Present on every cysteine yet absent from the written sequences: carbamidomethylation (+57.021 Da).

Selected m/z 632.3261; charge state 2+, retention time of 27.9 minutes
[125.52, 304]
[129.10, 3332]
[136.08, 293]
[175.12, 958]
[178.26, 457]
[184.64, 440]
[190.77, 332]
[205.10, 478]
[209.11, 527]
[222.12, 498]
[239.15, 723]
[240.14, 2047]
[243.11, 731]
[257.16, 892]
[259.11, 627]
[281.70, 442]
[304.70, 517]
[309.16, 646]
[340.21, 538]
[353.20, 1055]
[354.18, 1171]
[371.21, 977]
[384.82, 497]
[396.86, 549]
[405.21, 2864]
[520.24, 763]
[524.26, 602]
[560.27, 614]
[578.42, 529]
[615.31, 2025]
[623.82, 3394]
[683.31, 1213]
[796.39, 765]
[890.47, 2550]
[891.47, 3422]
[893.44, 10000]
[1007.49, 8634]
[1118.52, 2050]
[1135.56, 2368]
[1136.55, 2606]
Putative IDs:
- KQNPLYDTER, high, 99%
Mods: none; Intensity explained: 69%; Backbone bonds with an ion: 8 of 9; Organism: Homo sapiens; Residues whose order the peaks leave open: T8-E9
Assignments: 175.12 [y1]; 405.21 [y3]; 520.24 [y4]; 683.31 [y5]; 796.39 [y6]; 893.44 [y7]; 1007.49 [y8]; 1135.56 [y9]; 257.16 [b2]; 371.21 [b3]; 1118.52 [y9-NH3]; 239.15 [b2-H2O]; 240.14 [b2-NH3]; 353.20 [b3-H2O]; 354.18 [b3-NH3]; 623.82 [p-NH3^2]; 243.11 [QN internal]; 136.08 [imm(Y)]; 1136.55 [y9 isotope]

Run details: The sample is from Homo sapiens. Precursor fragmentation: HCD.